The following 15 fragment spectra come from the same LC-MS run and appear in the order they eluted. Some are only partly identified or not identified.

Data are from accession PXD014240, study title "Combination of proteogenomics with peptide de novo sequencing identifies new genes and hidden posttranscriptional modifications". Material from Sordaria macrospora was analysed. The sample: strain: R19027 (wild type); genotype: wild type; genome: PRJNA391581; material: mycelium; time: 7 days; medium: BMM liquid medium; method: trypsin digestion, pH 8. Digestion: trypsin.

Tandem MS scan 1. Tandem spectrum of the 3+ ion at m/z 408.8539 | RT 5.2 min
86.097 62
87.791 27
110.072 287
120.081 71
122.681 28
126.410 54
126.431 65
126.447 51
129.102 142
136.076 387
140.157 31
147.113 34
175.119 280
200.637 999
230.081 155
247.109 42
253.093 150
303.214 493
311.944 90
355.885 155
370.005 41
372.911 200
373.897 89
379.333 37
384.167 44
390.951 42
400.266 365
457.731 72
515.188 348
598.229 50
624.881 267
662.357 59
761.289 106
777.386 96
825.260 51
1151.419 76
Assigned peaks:
* 175.119 = y1 +R
* 303.214 = y2 +K
* 400.266 = y3 +P
* 200.637 = y3^2
* 662.357 = y5 +FD
* 777.386 = y6 +D
* 457.731 = y7^2 +H
* 247.109 = b2-CH4SO
* 384.167 = b3-CH4SO
* 761.289 = b6-CH4SO
* 253.093 = internal HD
* 515.188 = internal HDFD
* 110.072 = imm H
* 120.081 = imm F
* 136.076 = imm Y
Top candidate: YM[+15.9949]HDFDPKR
ID confidence: 0.99
Modifications: oxidation on M2 | Formula: C54H77N15O16S | Explained intensity: 68% | Protein: Vacuolar protein sorting/targeting protein 10 (SMACR_04327, A0A8S9A505)

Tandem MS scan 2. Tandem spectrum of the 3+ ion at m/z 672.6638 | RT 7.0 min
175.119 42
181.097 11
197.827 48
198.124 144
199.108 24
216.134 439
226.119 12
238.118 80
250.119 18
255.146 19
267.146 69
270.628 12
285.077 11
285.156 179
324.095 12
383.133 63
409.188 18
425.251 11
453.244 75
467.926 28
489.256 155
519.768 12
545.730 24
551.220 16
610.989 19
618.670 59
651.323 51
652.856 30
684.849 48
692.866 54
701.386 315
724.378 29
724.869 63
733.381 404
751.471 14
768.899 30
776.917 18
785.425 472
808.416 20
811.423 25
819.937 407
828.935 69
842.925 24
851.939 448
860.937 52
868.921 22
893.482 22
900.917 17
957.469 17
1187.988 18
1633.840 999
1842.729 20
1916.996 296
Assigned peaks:
* 175.119 = y1 +R
* 409.188 = y3 +SM[+15.9949]
* 957.469 = y8
* 684.849 = y12^2
* 733.381 = y13^2 +P
* 768.899 = y14^2 +A
* 1633.840 = y15 +P
* 900.917 = y16^2 +S[+79.9663]
* 216.134 = b2 +SK
* 383.133 = b3 +S[+79.9663]
* 551.220 = b5 +PA
* 893.482 = y8-CH4SO
* 652.856 = y12-CH4SO^2
* 701.386 = y13-CH4SO^2
* 724.378 = y13-H2O^2
* 724.869 = y13-NH3^2
* 808.416 = y15-H2O^2
* 851.939 = y16-H3PO4^2
* 868.921 = y16-CH4SO^2
* 198.124 = b2-H2O
* 199.108 = b2-NH3
* 285.156 = b3-H3PO4
* 453.244 = b5-H3PO4
* 651.323 = precursor-CH4SO^3
Top candidate: SKS[+79.9663]PAPPGTRPPKPESM[+15.9949]R
ID confidence: 0.85
Modifications: phosphorylation on S3 and oxidation on M17 | Formula: C82H139N26O29PS | Explained intensity: 63% | Protein: Adenylyl cyclase-associated protein (SMACR_01847, A0A8S9A8E0)

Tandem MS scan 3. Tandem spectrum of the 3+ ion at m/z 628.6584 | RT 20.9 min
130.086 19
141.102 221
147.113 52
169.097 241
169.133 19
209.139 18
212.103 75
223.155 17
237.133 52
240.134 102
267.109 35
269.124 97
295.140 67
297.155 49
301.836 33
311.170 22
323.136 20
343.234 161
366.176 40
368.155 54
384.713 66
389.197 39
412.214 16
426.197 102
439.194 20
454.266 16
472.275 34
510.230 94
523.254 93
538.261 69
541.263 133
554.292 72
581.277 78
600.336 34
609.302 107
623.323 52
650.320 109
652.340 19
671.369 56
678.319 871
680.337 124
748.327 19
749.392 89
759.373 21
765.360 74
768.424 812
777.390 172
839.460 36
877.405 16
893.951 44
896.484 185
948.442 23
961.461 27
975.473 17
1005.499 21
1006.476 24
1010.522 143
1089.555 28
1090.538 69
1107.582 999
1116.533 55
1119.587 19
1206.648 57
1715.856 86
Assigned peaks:
* 147.113 = y1 +K
* 343.234 = y3 +PV
* 472.275 = y4 +E
* 600.336 = y5 +Q
* 671.369 = y6 +A
* 768.424 = y7 +P
* 384.713 = y7^2
* 839.460 = y8 +A
* 896.484 = y9 +G
* 1010.522 = y10 +N
* 1107.582 = y11 +P
* 554.292 = y11^2
* 1206.648 = y12 +V
* 1715.856 = y17
* 893.951 = y18^2 +A
* 169.097 = b2 +PA
* 240.134 = b3 +A
* 311.170 = b4 +A
* 412.214 = b5 +T
* 541.263 = b6 +E
* 678.319 = b7 +H
* 777.390 = b8 +V
* 389.197 = b8^2
* 523.254 = b11^2 +PNG
* 1116.533 = b12 +A
* 130.086 = y1-NH3
* 454.266 = y4-H2O
* 1089.555 = y11-H2O
* 1090.538 = y11-NH3
* 759.373 = b8-H2O
* 141.102 = a2
* 650.320 = a7
* 749.392 = a8
* 209.139 = internal HV-CO
* 212.103 = internal PN
* 237.133 = internal HV
* 267.109 = internal EH
* 269.124 = internal PNG
* 297.155 = internal PAQ
* 366.176 = internal EHV
* 368.155 = internal TEH
* 426.197 = internal PAQE
* 439.194 = internal ATEH
Top candidate: PAAATEHVPNGAPAQEPVK
ID confidence: 0.99
Modifications: none | Formula: C82H130N24O27 | Explained intensity: 86% | Protein: AAA+ ATPase domain-containing protein (SMACR_09086, A0A8S8ZFV6)

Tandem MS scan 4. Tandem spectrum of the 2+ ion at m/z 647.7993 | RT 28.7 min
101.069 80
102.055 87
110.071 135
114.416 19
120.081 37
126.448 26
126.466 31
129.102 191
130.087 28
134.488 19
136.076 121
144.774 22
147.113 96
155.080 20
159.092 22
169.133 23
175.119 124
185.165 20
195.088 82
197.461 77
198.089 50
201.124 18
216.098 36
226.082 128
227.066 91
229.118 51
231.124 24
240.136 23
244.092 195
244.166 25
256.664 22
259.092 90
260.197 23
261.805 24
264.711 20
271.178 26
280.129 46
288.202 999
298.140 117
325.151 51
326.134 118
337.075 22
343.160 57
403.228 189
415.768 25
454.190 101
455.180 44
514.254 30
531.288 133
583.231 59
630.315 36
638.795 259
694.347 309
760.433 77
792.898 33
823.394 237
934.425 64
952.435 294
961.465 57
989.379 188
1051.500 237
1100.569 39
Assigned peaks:
* 175.119 = y1 +R
* 288.202 = y2 +L
* 403.228 = y3 +N[+0.9840]
* 531.288 = y4 +Q
* 694.347 = y5 +Y
* 823.394 = y6 +E
* 952.435 = y7 +E
* 1051.500 = y8 +V
* 244.092 = b2 +QD
* 343.160 = b3 +V
* 271.178 = y2-NH3
* 514.254 = y4-NH3
* 934.425 = y7-H2O
* 226.082 = b2-H2O
* 227.066 = b2-NH3
* 325.151 = b3-H2O
* 326.134 = b3-NH3
* 454.190 = b4-H2O
* 455.180 = b4-NH3
* 583.231 = b5-H2O
* 989.379 = b8-H2O
* 101.069 = a1
* 216.098 = a2
* 638.795 = precursor-H2O^2
* 201.124 = internal VE-CO
* 229.118 = internal VE
* 259.092 = internal EE
* 102.055 = imm E
* 136.076 = imm Y
Top candidate: QDVEEYQN[+0.9840]LR
ID confidence: 0.99
Modifications: deamidation on N8 | Formula: C54H83N15O22 | Explained intensity: 74% | Protein: Trehalose-6-phosphate synthase (SMACR_06043, A0A8S8ZHB7)

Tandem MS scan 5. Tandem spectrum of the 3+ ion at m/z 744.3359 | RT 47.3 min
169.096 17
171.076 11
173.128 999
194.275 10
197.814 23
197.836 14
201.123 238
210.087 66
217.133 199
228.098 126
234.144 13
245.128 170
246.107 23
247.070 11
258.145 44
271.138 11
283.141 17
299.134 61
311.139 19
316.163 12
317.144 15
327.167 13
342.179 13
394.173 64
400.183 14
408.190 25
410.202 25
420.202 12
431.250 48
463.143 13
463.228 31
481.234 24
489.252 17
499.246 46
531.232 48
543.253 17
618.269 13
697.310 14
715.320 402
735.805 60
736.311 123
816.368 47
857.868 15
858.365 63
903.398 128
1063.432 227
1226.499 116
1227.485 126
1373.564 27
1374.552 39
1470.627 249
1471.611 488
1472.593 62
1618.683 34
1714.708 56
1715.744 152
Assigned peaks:
* 234.144 = y2 +SK
* 394.173 = y3 +C[+57.0215]
* 531.232 = y4 +H
* 618.269 = y5 +S
* 715.320 = y6 +P
* 816.368 = y7 +T
* 903.398 = y8 +S
* 1063.432 = y9 +C[+57.0215]
* 1226.499 = y10 +Y
* 1373.564 = y11 +F
* 1470.627 = y12 +P
* 735.805 = y12^2
* 1714.708 = y14 +PF
* 857.868 = y14^2
* 201.123 = b2 +TV
* 258.145 = b3 +G
* 697.310 = y6-H2O
* 327.167 = b4-H2O
* 499.246 = b6-H2O
* 173.128 = a2
* 169.096 = internal AP
* 217.133 = internal PF-CO
* 228.098 = internal GST-H2O
* 245.128 = internal PF
* 246.107 = internal GST
* 311.139 = internal FY
* 317.144 = internal GSTA
* 342.179 = internal PFP
* 408.190 = internal PFY
* 489.252 = internal PFPF
Top candidate: TVGSTAPFPFYC[+57.0215]STPSHC[+57.0215]SK
ID confidence: 0.99
Modifications: carbamidomethylation on C12 and carbamidomethylation on C18 | Formula: C98H143N25O31S2 | Explained intensity: 70% | Protein: Extracellular serine-rich protein (SMACR_07157, A0A8S8ZQM1)

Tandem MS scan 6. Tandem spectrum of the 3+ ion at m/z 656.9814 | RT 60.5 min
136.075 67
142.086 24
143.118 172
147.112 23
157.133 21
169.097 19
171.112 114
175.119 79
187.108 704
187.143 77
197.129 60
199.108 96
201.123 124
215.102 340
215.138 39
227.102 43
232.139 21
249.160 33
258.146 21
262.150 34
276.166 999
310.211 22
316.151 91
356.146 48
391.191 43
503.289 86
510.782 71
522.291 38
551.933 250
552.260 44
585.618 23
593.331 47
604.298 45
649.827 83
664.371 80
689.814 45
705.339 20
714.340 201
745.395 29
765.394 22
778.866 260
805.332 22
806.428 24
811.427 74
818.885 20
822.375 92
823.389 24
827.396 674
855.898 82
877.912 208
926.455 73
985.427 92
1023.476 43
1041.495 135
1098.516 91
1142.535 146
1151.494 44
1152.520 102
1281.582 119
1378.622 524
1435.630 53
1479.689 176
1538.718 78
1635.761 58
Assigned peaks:
* 175.119 = y1 +R
* 276.166 = y2 +T
* 391.191 = y3 +N[+0.9840]
* 765.394 = y6 +FNI
* 510.782 = y8^2 +RV
* 649.827 = y10^2 +YD
* 714.340 = y11^2 +E
* 778.866 = y12^2 +E
* 827.396 = y13^2 +P
* 551.933 = y13^3
* 877.912 = y14^2 +T
* 585.618 = y14^3
* 215.102 = b2 +DV
* 316.151 = b3 +T
* 705.339 = y11-H2O^2
* 1538.718 = y12-H2O
* 1635.761 = y13-H2O
* 818.885 = y13-NH3^2
* 187.108 = a2
* 171.112 = internal TP-CO
* 199.108 = internal TP
* 201.123 = internal VT
* 227.102 = internal PE
* 356.146 = internal PEE
* 136.075 = imm Y
Top candidate: DVTPEEYDRVFNIN[+0.9840]TR
ID confidence: 0.90
Runners-up: DVTPEEYDRVFN[+0.9840]INTR [0.05]
Modifications: deamidation on N14 | Formula: C85H129N23O31 | Explained intensity: 62%

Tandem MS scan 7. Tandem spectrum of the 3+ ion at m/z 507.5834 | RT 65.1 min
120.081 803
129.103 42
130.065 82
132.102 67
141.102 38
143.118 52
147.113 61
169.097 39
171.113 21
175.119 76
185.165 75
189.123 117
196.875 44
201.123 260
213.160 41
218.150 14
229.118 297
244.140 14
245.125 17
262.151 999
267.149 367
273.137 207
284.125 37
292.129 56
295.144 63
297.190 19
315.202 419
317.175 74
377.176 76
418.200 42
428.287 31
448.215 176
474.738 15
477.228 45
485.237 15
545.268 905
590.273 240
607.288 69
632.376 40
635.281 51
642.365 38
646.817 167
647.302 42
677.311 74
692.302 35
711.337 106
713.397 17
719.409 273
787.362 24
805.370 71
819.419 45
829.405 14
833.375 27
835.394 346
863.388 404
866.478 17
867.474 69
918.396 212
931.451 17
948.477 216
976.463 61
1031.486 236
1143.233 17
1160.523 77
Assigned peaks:
* 175.119 = y1 +R
* 262.151 = y2 +S
* 377.176 = y3 +D
* 448.215 = y4 +A
* 545.268 = y5 +P
* 273.137 = y5^2
* 646.817 = y11^2
* 711.337 = y12^2 +E
* 229.118 = b2 +VE
* 590.273 = b5 +LPE[+21.9819]
* 677.311 = b6 +S
* 863.388 = b7 +W
* 244.140 = y2-H2O
* 245.125 = y2-NH3
* 201.123 = a2
* 835.394 = a7
* 141.102 = internal PA-CO
* 169.097 = internal PA
* 284.125 = internal PAD
* 635.281 = internal PE[+21.9819]SWI
Top candidate: VELPESWIPADSR and a sodium ion in place of a proton (+21.982 Da), position not fixed by the fragments
ID confidence: 0.90
Protein: GTP cyclohydrolase II (SMACR_07018, A0A8S8ZCW7)

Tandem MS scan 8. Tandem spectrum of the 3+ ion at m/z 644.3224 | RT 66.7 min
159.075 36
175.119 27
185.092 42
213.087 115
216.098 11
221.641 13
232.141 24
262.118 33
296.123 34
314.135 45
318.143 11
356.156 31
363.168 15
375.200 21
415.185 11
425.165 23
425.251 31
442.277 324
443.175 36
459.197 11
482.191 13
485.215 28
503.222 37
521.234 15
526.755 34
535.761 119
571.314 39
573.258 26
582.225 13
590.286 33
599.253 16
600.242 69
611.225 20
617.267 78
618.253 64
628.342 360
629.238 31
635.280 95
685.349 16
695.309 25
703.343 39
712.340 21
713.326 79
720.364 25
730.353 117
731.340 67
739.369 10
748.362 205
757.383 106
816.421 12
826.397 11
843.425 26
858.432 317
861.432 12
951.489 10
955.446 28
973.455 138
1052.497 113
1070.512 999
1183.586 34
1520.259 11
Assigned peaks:
* 175.119 = y1 +R
* 232.141 = y2 +G
* 442.277 = y4 +PL
* 221.641 = y4^2
* 571.314 = y5 +E
* 628.342 = y6 +G
* 757.383 = y7 +E
* 858.432 = y8 +T
* 973.455 = y9 +D
* 1070.512 = y10 +P
* 535.761 = y10^2
* 1183.586 = y11 +I
* 159.075 = b2 +SA
* 216.098 = b3 +G
* 521.234 = b6 +GTF
* 635.280 = b7 +N
* 748.362 = b8 +I
* 425.251 = y4-NH3
* 739.369 = y7-H2O
* 955.446 = y9-H2O
* 1052.497 = y10-H2O
* 526.755 = y10-H2O^2
* 356.156 = b5-H2O
* 503.222 = b6-H2O
* 617.267 = b7-H2O
* 618.253 = b7-NH3
* 730.353 = b8-H2O
* 731.340 = b8-NH3
* 843.425 = b9-H2O
* 720.364 = a8
* 185.092 = internal PD-CO
* 213.087 = internal PD
* 262.118 = internal FN
* 296.123 = internal PDT-H2O
* 314.135 = internal PDT
* 363.168 = internal TFN
* 375.200 = internal FNI
* 443.175 = internal PDTE
* 629.238 = internal PDTEGE
Top candidate: SAGGTFNIIPDTEGEPLGR
ID confidence: 0.99
Modifications: none | Formula: C83H131N23O30 | Explained intensity: 88% | Protein: Histidine kinase/HSP90-like ATPase domain-containing protein (SMACR_04445, A0A8S8ZWW4)

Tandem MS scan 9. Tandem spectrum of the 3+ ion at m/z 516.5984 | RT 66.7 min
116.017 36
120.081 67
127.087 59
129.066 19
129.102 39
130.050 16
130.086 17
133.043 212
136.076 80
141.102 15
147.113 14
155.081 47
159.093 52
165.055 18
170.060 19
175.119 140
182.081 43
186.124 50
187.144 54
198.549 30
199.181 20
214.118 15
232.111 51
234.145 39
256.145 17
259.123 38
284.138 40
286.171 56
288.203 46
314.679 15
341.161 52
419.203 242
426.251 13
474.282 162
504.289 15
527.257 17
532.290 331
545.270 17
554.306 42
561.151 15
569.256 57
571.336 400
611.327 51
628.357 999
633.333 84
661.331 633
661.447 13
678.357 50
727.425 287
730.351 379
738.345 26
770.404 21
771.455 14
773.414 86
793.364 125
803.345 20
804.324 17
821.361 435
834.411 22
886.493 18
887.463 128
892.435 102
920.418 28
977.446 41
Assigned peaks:
* 175.119 = y1 +R
* 288.203 = y2 +L
* 474.282 = y3 +W
* 571.336 = y4 +P
* 286.171 = y4^2
* 628.357 = y5 +G
* 314.679 = y5^2
* 727.425 = y6 +V
* 887.463 = y7 +C[+57.0215]
* 419.203 = b3 +RFD
* 532.290 = b4 +L
* 661.331 = b5 +E
* 821.361 = b6 +C[+57.0215]
* 920.418 = b7 +V
* 977.446 = b8 +G
* 554.306 = y4-NH3
* 611.327 = y5-NH3
* 803.345 = b6-H2O
* 504.289 = a4
* 633.333 = a5
* 793.364 = a6
* 892.435 = a7
* 127.087 = internal GP-CO
* 155.081 = internal GP
* 256.145 = internal PW-CO
* 284.138 = internal PW
* 341.161 = internal GPW
* 120.081 = imm F
* 133.043 = imm C(cam)
* 159.093 = imm W
Top candidate: RFDLEC[+57.0215]VGPWLR
ID confidence: 0.99
Modifications: carbamidomethylation on C6 | Formula: C70H106N20O18S | Explained intensity: 78% | Protein: RING-type domain-containing protein (SMACR_03886, A0A8S8ZMA0)

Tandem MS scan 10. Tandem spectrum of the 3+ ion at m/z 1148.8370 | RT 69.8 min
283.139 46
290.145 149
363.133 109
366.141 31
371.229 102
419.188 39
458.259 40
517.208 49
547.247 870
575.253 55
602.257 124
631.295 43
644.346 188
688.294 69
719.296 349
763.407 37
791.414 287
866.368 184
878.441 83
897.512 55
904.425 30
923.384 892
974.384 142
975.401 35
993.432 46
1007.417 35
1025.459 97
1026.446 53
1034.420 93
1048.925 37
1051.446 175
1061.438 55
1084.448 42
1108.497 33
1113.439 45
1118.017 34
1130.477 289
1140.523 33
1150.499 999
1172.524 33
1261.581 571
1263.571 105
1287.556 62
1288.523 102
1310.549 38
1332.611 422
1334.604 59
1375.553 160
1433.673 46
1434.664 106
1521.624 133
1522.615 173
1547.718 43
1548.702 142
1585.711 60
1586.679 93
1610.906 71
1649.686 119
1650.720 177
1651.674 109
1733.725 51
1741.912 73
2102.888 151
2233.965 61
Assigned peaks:
* 290.145 = y2 +DR
* 419.188 = y3 +E
* 547.247 = y5 +GA
* 719.296 = y7 +GD
* 866.368 = y8 +F
* 923.384 = y9 +G
* 1051.446 = y10 +Q
* 1261.581 = y12 +IP
* 631.295 = y12^2
* 1332.611 = y13 +A
* 1433.673 = y14 +T
* 1547.718 = y15 +N
* 371.229 = b3 +KIE
* 458.259 = b4 +S
* 644.346 = b5 +W
* 791.414 = b6 +F
* 878.441 = b7 +S
* 1172.524 = b9 +M[+31.9898]M
* 1287.556 = b10 +D
* 1521.624 = b12 +SF
* 1649.686 = b13 +Q
* 1034.420 = y10-NH3
* 1130.477 = y11-H2O
* 1733.725 = b14-NH3
* 283.139 = internal PQG
* 363.133 = internal TM[+15.9949]N
* 602.257 = internal PQGFGD
* 1522.615 = b12+i
Top candidate: KIESWFSM[+31.9898]MDSFQTM[+15.9949]NTAIPQGFGDGAEDR
ID confidence: 0.45
Runners-up: KIESWFSMM[+31.9898]DSFQTM[+15.9949]NTAIPQGFGDGAEDR [0.40]
Protein: Heterokaryon incompatibility domain-containing protein (SMACR_08522, A0A8S8ZHQ2)

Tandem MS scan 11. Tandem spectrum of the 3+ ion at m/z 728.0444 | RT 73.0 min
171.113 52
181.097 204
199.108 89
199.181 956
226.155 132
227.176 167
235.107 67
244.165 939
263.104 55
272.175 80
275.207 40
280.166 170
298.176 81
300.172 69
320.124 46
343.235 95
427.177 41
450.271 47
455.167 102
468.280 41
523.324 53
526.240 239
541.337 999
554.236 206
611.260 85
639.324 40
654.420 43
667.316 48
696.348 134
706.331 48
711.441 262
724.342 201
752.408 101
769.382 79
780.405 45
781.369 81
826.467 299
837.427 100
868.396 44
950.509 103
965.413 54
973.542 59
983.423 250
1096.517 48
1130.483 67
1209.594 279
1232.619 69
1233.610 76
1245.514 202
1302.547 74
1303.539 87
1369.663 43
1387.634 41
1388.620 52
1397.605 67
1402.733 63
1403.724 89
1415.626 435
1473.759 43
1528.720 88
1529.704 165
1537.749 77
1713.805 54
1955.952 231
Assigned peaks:
* 244.165 = y2 +PK
* 343.235 = y3 +V
* 541.337 = y5 +PT
* 654.420 = y6 +I
* 711.441 = y7 +G
* 826.467 = y8 +D
* 973.542 = y9 +F
* 1232.619 = y12 +GSD
* 1402.733 = y14 +GL
* 1955.952 = y19
* 227.176 = b2 +LI
* 780.405 = b7
* 837.427 = b8 +G
* 950.509 = b9 +L
* 1209.594 = b12 +GSD
* 1528.720 = b15 +FDG
* 226.155 = y2-H2O
* 523.324 = y5-H2O
* 199.181 = a2
* 752.408 = a7
* 171.113 = internal IG
* 181.097 = internal PT-H2O
* 199.108 = internal PT
* 235.107 = internal DF-CO
* 263.104 = internal DF
* 280.166 = internal PTV-H2O
* 298.176 = internal PTV
* 320.124 = internal FDG
* 455.167 = internal GYD[-18.0106]H
Top candidate: LIGYD[-18.0106]HVGLGSDFDGIPTVPK
ID confidence: 0.85
Modifications: dehydration on D5 | Formula: C101H152N24O30 | Explained intensity: 63% | Protein: Dipeptidase (SMACR_06589, A0A8S8ZTT7)

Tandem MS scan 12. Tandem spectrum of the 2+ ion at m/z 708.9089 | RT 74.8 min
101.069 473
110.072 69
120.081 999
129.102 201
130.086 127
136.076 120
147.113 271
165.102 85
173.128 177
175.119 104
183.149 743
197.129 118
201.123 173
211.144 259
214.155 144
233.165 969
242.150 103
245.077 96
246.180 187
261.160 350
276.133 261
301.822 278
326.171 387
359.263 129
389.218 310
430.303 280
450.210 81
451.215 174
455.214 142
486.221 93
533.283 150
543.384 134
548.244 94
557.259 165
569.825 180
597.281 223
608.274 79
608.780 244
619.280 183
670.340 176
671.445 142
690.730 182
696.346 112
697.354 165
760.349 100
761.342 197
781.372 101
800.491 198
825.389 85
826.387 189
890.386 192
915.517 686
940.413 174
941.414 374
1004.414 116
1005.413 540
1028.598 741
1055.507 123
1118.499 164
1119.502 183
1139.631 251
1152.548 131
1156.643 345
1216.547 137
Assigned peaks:
* 147.113 = y1 +K
* 246.180 = y2 +V
* 359.263 = y3 +L
* 430.303 = y4 +A
* 543.384 = y5 +L
* 671.445 = y6 +Q
* 800.491 = y7 +E
* 915.517 = y8 +D
* 1028.598 = y9 +L
* 1156.643 = y10 +Q
* 261.160 = b2 +LF
* 389.218 = b3 +Q
* 129.102 = y1-H2O
* 130.086 = y1-NH3
* 1139.631 = y10-NH3
* 569.825 = y10-H2O^2
* 233.165 = a2
* 214.155 = internal QL-CO
* 242.150 = internal QL
* 245.077 = internal DE
* 276.133 = internal FQ
* 486.221 = internal QLDE
* 101.069 = imm Q
* 120.081 = imm F
Top candidate: LFQLDEQLALVK
ID confidence: 0.99
Modifications: none | Formula: C66H109N15O19 | Explained intensity: 51% | Protein: YAG7-like dimerisation domain-containing protein (SMACR_08269, A0A8S8ZRD1)

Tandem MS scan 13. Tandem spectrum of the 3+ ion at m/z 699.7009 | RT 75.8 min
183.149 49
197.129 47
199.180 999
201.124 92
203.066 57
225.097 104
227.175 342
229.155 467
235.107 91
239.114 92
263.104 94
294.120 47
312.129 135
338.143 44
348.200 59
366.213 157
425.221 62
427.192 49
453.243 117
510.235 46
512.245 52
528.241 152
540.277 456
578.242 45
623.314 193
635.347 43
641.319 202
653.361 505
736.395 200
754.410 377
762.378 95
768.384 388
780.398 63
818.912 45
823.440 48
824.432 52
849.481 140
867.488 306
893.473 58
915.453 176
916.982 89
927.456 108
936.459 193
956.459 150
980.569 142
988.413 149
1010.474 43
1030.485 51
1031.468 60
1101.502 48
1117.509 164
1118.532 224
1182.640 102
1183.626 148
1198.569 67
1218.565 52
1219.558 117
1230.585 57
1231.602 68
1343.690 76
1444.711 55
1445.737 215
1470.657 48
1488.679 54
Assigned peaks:
* 229.155 = y2 +PL
* 366.213 = y3 +H
* 453.243 = y4 +S
* 540.277 = y5 +S
* 768.384 = y7 +DL
* 915.453 = y8 +F
* 1030.485 = y9 +D
* 1117.509 = y10 +S
* 1230.585 = y11 +L
* 1343.690 = y12 +L
* 227.175 = b2 +LL
* 653.361 = b6
* 754.410 = b7 +T
* 867.488 = b8 +L
* 980.569 = b9 +L
* 1182.640 = b11 +SD
* 1444.711 = b13 +FD
* 348.200 = y3-H2O
* 635.347 = b6-H2O
* 736.395 = b7-H2O
* 849.481 = b8-H2O
* 199.180 = a2
* 201.124 = internal LS
* 203.066 = internal SD
* 225.097 = internal SH
* 235.107 = internal DF-CO
* 239.114 = internal TH
* 263.104 = internal DF
* 294.120 = internal SSH-H2O
* 312.129 = internal SSH
* 427.192 = internal STTH
Top candidate: LLSTTHTLLSDFDLSSHPL
ID confidence: 0.99
Modifications: none | Formula: C94H149N23O31 | Explained intensity: 67% | Protein: Phytanoyl-CoA dioxygenase (SMACR_04372, A0A8S8ZDE0)

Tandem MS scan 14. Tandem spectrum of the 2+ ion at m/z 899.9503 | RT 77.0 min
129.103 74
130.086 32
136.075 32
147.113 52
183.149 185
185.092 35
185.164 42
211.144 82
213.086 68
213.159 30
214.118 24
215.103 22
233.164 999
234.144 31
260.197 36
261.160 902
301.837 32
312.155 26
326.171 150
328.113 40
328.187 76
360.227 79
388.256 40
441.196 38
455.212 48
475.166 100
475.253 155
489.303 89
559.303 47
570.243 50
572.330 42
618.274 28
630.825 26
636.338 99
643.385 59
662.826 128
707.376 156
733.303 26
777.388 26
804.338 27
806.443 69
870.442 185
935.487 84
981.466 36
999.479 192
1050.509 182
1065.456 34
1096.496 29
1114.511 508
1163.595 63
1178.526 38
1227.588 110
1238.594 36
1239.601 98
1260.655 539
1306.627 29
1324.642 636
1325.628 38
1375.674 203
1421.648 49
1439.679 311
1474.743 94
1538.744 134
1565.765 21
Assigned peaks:
* 147.113 = y1 +K
* 260.197 = y2 +L
* 388.256 = y3 +Q
* 489.303 = y4 +T
* 636.338 = y5 +M[+15.9949]
* 707.376 = y6 +A
* 870.442 = y7 +Y
* 999.479 = y8 +E
* 1114.511 = y9 +D
* 1227.588 = y10 +I
* 1324.642 = y11 +P
* 662.826 = y11^2
* 1439.679 = y12 +D
* 1538.744 = y13 +V
* 261.160 = b2 +FL
* 360.227 = b3 +V
* 475.253 = b4 +D
* 129.103 = y1-H2O
* 130.086 = y1-NH3
* 806.443 = y7-CH4SO
* 935.487 = y8-CH4SO
* 981.466 = y8-H2O
* 1050.509 = y9-CH4SO
* 1096.496 = y9-H2O
* 1163.595 = y10-CH4SO
* 1260.655 = y11-CH4SO
* 1306.627 = y11-H2O
* 630.825 = y11-CH4SO^2
* 1375.674 = y12-CH4SO
* 1421.648 = y12-H2O
* 1474.743 = y13-CH4SO
* 233.164 = a2
* 183.149 = internal PI-CO
* 185.092 = internal DP-CO
* 185.164 = internal LV-CO
* 211.144 = internal PI
* 213.086 = internal DP
* 213.159 = internal LV
* 215.103 = internal VD
* 312.155 = internal VDP
* 326.171 = internal DPI
* 328.187 = internal LVD
* 441.196 = internal DPID
* 455.212 = internal PIDE
* 618.274 = internal PIDEY
* 136.075 = imm Y
Top candidate: FLVDPIDEYAM[+15.9949]TQLK
ID confidence: 0.99
Modifications: oxidation on M11 | Formula: C82H127N17O26S | Explained intensity: 90% | Protein: Histidine kinase/HSP90-like ATPase domain-containing protein (SMACR_04445, A0A8S8ZWW4)

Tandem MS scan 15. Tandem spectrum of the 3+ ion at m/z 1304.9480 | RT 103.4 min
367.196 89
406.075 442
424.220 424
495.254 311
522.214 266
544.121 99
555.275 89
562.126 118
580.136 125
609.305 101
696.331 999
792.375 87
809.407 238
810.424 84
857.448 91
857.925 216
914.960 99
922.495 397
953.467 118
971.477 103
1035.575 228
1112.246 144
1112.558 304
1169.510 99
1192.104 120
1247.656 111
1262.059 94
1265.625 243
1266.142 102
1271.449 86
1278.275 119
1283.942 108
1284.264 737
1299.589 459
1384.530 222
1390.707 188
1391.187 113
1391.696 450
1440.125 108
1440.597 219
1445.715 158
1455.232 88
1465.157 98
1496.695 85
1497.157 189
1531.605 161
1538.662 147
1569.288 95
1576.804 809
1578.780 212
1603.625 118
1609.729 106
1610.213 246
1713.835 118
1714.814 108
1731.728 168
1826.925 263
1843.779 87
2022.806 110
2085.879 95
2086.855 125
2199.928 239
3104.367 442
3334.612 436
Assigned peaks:
* 367.196 = y3 +YGK
* 424.220 = y4 +G
* 495.254 = y5 +A
* 609.305 = y6 +N
* 696.331 = y7 +S
* 809.407 = y8 +I
* 922.495 = y9 +L
* 1035.575 = y10 +I
* 1247.656 = y12 +PD
* 1391.696 = y14 +SG
* 1576.804 = y16 +GQ
* 1713.835 = y17 +H
* 857.448 = y17^2
* 1826.925 = y18 +L
* 971.477 = y19^2 +D
* 406.075 = b3 +C[+39.9949]DM[+15.9949]
* 580.136 = b5 +SS
* 1271.449 = b11
* 1384.530 = b12 +L
* 1531.605 = b13 +F
* 1843.779 = b16 +AQL
* 2086.855 = b18 +QD
* 2199.928 = b19 +L
* 3104.367 = b28
* 792.375 = y8-NH3
* 1445.715 = y27-NH3^2
* 562.126 = b5-H2O
* 555.275 = internal PTDIQ
Top candidate: C[+39.9949]DM[+15.9949]SSPTDIQHLFAQLQDLHGQSGPDILISNAGYGK
ID confidence: 0.75